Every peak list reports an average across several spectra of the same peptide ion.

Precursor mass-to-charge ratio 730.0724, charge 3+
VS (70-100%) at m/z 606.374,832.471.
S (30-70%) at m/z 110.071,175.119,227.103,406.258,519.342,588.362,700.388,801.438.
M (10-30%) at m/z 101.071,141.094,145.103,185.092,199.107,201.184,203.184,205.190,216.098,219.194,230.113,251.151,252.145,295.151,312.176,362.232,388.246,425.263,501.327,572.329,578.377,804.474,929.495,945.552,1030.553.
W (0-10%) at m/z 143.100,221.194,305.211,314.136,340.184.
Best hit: (+304.21)-TLSPEIVNTQTGAFLHR, probability 99%
Share of listed intensity explained: 82% | Bond coverage: 13 of 16 | Protein: Protein CDI (CDI, Q9XIP8) | Location: 166-182 | Organism: Arabidopsis thaliana | Order taken from the database: P4-E5, V7-N8, G12-A13
What each peak is:
| m/z | ion |
|---|---|
| 832.471 | b5 |
| 606.374 | b3 |
| 175.119 | y1 |
| 110.071 | immonium H |
| 588.362 | b3-H2O |
| 227.103 | int(PE) |
| 801.438 | y7 |
| 519.342 | b2 |
| 406.258 | b1 |
| 700.388 | y6 |
| 295.151 | y2-NH3 |
| 945.552 | b6 |
| 312.176 | y2 |
| 804.474 | a5 |
| 199.107 | int(PE-CO) |
| 230.113 | int(TQ) |
| 572.329 | y4 |
| 578.377 | a3 |
| 216.098 | int(NT) |
| 425.263 | y3 |
| 101.071 | immonium Q |
| 185.092 | int(SP) |
| 501.327 | b2-H2O |
| 251.151 | int(LH) |
| 929.495 | y8 |
| 1030.553 | y9 |
| 305.211 | tag ion |
| 340.184 | int(PEI) |
| 314.136 | int(SPE) |

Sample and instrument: The sample is from Arabidopsis thaliana. Fragmentation = HCD.